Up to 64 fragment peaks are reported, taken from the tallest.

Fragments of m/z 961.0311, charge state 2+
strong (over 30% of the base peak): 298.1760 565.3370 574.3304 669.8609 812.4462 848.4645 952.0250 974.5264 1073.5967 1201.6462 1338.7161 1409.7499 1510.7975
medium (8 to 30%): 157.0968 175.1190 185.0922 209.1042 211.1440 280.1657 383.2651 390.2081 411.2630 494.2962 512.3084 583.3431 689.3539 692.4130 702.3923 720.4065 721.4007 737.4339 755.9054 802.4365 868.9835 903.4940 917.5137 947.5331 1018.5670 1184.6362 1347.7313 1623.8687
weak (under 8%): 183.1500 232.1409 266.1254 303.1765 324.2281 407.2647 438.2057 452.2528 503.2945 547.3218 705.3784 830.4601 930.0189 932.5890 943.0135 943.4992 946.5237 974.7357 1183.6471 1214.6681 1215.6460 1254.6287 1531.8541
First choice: SPLLTAHQVATLDALSAGR, probability 99%
Modified residues: none
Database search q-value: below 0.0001
Residues whose order the peaks leave open: none
Identified fragments:
m/z 175.1190: y1
m/z 232.1409: y2
m/z 303.1765: y3
m/z 390.2081: y4
m/z 503.2945: y5
m/z 574.3304: y6
m/z 689.3539: y7
m/z 802.4365: y8
m/z 903.4940: y9
m/z 452.2528: y9^2+
m/z 974.5264: y10
m/z 1073.5967: y11
m/z 1201.6462: y12
m/z 1338.7161: y13
m/z 669.8609: y13^2+
m/z 1409.7499: y14
m/z 705.3784: y14^2+
m/z 1510.7975: y15
m/z 755.9054: y15^2+
m/z 1623.8687: y16
m/z 812.4462: y16^2+
m/z 868.9835: y17^2+
m/z 917.5137: y18^2+
m/z 185.0922: b2
m/z 298.1760: b3
m/z 411.2630: b4
m/z 512.3084: b5
m/z 583.3431: b6
m/z 720.4065: b7
m/z 848.4645: b8
m/z 947.5331: b9
m/z 1018.5670: b10
m/z 1347.7313: b13
m/z 1531.8541: b15
m/z 1183.6471: y12-H2O
m/z 1184.6362: y12-NH3
m/z 280.1657: b3-H2O
m/z 494.2962: b5-H2O
m/z 565.3370: b6-H2O
m/z 702.3923: b7-H2O
m/z 830.4601: b8-H2O
m/z 157.0968: a2
m/z 383.2651: a4
m/z 692.4130: a7
m/z 952.0250: p-H2O^2+
m/z 183.1500: internal PL-CO
m/z 209.1042: internal AH
m/z 211.1440: internal PL
m/z 266.1254: internal HQ
m/z 324.2281: internal PLL

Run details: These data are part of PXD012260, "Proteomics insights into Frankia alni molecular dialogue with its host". Organism of origin: Frankia alni ACN14a. Conditions of this sample: strain: ACN14a. The proteins had been digested by trypsin. Instrument for these spectra: Q Exactive.